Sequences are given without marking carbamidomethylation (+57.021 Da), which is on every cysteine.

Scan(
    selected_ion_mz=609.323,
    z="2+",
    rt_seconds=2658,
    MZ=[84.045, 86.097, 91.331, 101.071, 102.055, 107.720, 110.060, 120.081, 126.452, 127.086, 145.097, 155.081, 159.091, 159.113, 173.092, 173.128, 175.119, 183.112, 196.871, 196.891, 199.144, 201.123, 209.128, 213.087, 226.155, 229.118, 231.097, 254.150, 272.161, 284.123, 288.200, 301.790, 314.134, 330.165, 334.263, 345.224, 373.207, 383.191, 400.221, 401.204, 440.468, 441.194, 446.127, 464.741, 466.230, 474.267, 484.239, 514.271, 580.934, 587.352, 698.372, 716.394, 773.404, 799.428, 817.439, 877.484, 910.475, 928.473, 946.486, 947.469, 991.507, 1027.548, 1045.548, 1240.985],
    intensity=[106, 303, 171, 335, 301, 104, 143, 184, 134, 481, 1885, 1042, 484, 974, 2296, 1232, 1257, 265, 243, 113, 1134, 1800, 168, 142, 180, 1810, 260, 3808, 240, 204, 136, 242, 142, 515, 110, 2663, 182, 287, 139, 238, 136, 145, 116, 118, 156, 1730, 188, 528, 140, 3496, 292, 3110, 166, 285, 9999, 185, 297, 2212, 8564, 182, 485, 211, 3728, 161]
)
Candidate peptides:
* ATVETELEGLR: very strong
PTMs: none
Elemental formula: C51H88N14O20
Calculated monoisotopic mass: 1216.6299 Da
Explained intensity: 87%
Cleavages seen: 9 of 10
Ions assigned: imm E-H2O at 84.05, imm L/I at 86.10, imm E at 102.06, a2 at 145.10, b2-H2O at 155.08, b2 at 173.09, internal TV-CO at 173.13, y1 at 175.12, internal TV-H2O at 183.11, internal TV at 201.12, internal ET-H2O at 213.09, internal VE at 229.12, internal ET at 231.10, b3-H2O at 254.15, b3 at 272.16, y2 at 288.20, internal TVE at 330.17, y3 at 345.22, a4 at 373.21, b4-H2O at 383.19, y7-H2O²⁺ at 400.22, b4 at 401.20, y8-H2O²⁺ at 464.74, y4 at 474.27, b5-H2O at 484.24, y9-H2O²⁺ at 514.27, y5 at 587.35, y6 at 716.39, y7-H2O at 799.43, y7 at 817.44, y8-H2O at 928.47, y8 at 946.49, y9-H2O at 1027.55, y9 at 1045.55

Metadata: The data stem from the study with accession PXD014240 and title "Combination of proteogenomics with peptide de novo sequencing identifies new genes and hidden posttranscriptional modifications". Taxon: Sordaria macrospora. The sample: strain: R19027 (wild type); genotype: wild type; genome: PRJNA391581; material: mycelium; time: 7 days; medium: BMM liquid medium; method: trypsin digestion, pH 8. The enzyme used for digestion was trypsin.